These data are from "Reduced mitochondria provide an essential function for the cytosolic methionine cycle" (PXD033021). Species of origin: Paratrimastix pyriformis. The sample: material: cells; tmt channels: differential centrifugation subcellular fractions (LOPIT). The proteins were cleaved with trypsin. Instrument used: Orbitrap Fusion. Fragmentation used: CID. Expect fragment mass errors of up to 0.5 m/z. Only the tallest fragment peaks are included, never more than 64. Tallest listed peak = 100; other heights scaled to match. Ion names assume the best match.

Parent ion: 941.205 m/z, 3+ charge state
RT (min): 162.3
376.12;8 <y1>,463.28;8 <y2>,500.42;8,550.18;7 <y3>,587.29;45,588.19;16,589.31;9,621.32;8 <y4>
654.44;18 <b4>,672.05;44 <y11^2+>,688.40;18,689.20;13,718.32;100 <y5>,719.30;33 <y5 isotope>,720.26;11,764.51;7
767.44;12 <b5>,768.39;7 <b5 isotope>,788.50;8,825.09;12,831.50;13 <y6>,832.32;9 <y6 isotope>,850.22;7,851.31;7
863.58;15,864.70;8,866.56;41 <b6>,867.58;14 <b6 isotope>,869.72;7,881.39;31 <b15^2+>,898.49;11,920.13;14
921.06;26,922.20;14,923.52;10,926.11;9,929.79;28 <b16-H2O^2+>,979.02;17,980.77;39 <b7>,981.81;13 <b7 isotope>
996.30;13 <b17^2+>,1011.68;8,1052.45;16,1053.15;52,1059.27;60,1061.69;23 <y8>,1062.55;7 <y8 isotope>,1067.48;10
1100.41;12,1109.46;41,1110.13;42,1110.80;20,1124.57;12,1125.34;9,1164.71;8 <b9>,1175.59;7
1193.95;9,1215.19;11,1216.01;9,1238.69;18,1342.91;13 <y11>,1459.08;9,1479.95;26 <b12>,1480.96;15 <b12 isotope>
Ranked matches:
- (tmt)-VLLVLVNPSEADPALDDLPASSK(tmt) (99%)
Modifications: a TMT 6/10/11-plex tag on the N-terminus and a TMT 6/10/11-plex tag on K23
Theoretical neutral mass: 2820.5890 Da
Backbone bonds with an ion: 13 of 22
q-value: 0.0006
Source protein: Uncharacterized protein (PAPYR_8357, A0ABQ8UE69)
Organism: Paratrimastix pyriformis
Precursor neutral mass: 2820.593 Da